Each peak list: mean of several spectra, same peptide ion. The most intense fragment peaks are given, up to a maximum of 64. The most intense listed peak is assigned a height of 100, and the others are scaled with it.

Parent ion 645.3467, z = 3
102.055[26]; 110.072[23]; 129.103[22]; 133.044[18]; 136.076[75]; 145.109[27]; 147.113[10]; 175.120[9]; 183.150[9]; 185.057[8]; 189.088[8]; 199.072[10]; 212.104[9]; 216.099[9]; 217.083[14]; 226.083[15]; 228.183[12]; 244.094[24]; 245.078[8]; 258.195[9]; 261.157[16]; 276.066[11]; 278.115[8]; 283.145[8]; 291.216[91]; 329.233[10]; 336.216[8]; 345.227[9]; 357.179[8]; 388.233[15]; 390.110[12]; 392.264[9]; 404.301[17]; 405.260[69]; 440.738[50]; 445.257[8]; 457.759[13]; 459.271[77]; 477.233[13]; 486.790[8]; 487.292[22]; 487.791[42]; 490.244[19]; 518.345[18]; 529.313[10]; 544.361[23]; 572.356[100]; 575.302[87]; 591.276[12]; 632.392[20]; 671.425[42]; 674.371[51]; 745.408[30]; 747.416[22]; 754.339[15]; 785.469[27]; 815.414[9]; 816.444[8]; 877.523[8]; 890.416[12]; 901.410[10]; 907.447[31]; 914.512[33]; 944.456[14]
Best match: (+144.10)-SINIVNEIC(+57.02)DNINK(+144.10)
Estimated confidence: 0.99
Other contenders: none close
Modified residues: an iTRAQ 4-plex tag on the N-terminus, carbamidomethylation on C9 and an iTRAQ 4-plex tag on K14; Calculated mass: 1933.0182 Da; Bond coverage: 12 of 13; Order not fixed by the main ion series: S1-I2
Ion assignments:
102.055[26] immonium E; 110.072[23] ?; 129.103[22] ?; 133.044[18] immonium C(cam); 136.076[75] ?; 145.109[27] whole tag; 147.113[10] ?; 175.120[9] ?; 183.150[9] ?; 185.057[8] ?; 189.088[8] ?; 199.072[10] ?; 212.104[9] ?; 216.099[9] NE-CO internal; 217.083[14] ?; 226.083[15] NE-H2O internal; 228.183[12] ?; 244.094[24] NE internal; 245.078[8] ?; 258.195[9] ?; 261.157[16] ?; 276.066[11] C(+57.02)D internal; 278.115[8] ?; 283.145[8] ?; 291.216[91] y1; 329.233[10] ?; 336.216[8] ?; 345.227[9] b2; 357.179[8] NEI internal; 388.233[15] y2-NH3; 390.110[12] C(+57.02)DN internal; 392.264[9] ?; 404.301[17] ?; 405.260[69] y2; 440.738[50] ?; 445.257[8] ?; 457.759[13] ?; 459.271[77] b3; 477.233[13] ?; 486.790[8] ?; 487.292[22] ?; 487.791[42] ?; 490.244[19] ?; 518.345[18] y3; 529.313[10] ?; 544.361[23] a4; 572.356[100] b4; 575.302[87] ?; 591.276[12] ?; 632.392[20] y4; 671.425[42] b5; 674.371[51] ?; 745.408[30] ?; 747.416[22] y5; 754.339[15] ?; 785.469[27] b6; 815.414[9] ?; 816.444[8] ?; 877.523[8] ?; 890.416[12] y6-NH3; 901.410[10] ?; 907.447[31] y6; 914.512[33] b7; 944.456[14] ?

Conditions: Taxonomy: Plasmodium falciparum. Method used for fragmentation: HCD.